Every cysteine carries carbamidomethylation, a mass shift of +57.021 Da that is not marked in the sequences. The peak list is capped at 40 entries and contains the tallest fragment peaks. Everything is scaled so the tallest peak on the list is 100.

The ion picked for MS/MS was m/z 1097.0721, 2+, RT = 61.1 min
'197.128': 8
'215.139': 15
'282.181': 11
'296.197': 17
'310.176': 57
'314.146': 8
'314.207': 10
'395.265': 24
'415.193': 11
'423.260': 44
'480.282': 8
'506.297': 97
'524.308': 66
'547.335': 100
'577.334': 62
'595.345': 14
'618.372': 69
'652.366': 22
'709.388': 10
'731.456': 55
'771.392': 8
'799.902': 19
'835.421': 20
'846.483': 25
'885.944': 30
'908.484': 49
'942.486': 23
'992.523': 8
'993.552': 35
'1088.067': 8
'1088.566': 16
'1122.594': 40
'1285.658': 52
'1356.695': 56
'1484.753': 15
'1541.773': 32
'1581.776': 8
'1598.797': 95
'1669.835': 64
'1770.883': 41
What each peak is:
mz,ion
547.335,y(4)
618.372,y(5)
731.456,y(6)
846.483,y(7)
993.552,y(8)
1122.594,y(9)
1285.658,y(10)
1356.695,y(11)
1484.753,y(12)
1541.773,y(13)
771.392,y(13)++
1598.797,y(14)
799.902,y(14)++
1669.835,y(15)
835.421,y(15)++
1770.883,y(16)
885.944,y(16)++
942.486,y(17)++
310.176,b(3)
423.260,b(4)
524.308,b(5)
595.345,b(6)
652.366,b(7)
709.388,b(8)
908.484,b(10)
1581.776,y(14)-NH3
506.297,b(5)-H2O
577.334,b(6)-H2O
282.181,a(3)
395.265,a(4)
1088.067,precursor-H2O++
1088.566,precursor-NH3++
197.128,int LT-H2O
215.139,int LT
296.197,int VLT-H2O
314.146,int AGGQ
314.207,int VLT
Shortlist:
* (pyro)-QVVLTAGGQAYEFDIAPFRK (99%)
Elemental formula: C102H153N25O29 | Precursor error: +1.4 ppm | Cleavages seen: 14 of 19 | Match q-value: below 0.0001 | Organism: Cupriavidus necator | Precursor neutral mass: 2192.130 Da

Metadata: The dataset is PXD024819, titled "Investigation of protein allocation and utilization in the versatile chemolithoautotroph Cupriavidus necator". Species sampled: Cupriavidus necator H16. Cleavage enzyme: trypsin. Instrument: Q Exactive HF, HCD.